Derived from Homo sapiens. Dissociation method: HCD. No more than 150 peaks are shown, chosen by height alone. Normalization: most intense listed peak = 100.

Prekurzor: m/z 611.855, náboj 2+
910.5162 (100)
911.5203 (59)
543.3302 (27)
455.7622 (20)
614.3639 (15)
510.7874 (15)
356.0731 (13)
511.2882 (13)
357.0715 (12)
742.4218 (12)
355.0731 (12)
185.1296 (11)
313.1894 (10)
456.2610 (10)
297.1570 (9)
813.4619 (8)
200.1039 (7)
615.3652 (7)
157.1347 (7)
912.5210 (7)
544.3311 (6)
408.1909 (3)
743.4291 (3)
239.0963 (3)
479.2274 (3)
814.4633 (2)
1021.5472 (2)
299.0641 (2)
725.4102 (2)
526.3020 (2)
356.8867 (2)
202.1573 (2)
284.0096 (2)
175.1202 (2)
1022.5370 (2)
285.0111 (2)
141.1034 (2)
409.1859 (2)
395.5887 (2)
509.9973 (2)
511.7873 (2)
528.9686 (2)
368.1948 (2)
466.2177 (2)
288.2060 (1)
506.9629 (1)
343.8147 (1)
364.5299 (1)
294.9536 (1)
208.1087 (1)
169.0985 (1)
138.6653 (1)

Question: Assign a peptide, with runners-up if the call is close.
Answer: LAQPAQAPGTLR
Posterior probability: 99%

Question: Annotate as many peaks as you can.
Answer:
141.1034 → int. PA-CO
157.1347 → a2+
169.0985 → int. PA
175.1202 → y1+
185.1296 → b2+
200.1039 → int. AQ
288.2060 → y2+
297.1570 → int. AQP
313.1894 → b3+
368.1948 → int. AQPA
455.7622 → y9++
456.2610 → y9++ 13C
510.7874 → y10-H2O++
511.2882 → y10-H2O++ 13C
511.7873 → y10-H2O++ 13C2
526.3020 → y5-NH3+
543.3302 → y5+
544.3311 → y5+ 13C
614.3639 → y6+
615.3652 → y6+ 13C
742.4218 → y7+
743.4291 → y7+ 13C
813.4619 → y8+
814.4633 → y8+ 13C
910.5162 → y9+
911.5203 → y9+ 13C
912.5210 → y9+ 13C2
1021.5472 → y10-NH3+

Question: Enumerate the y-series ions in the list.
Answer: y1, y2, y5, y6, y7, y8 and y9.

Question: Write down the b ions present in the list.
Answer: b2 and b3.

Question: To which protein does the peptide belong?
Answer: Coiled-coil domain-containing protein 28B (CCDC28B, Q9BUN5), residues 14 to 25.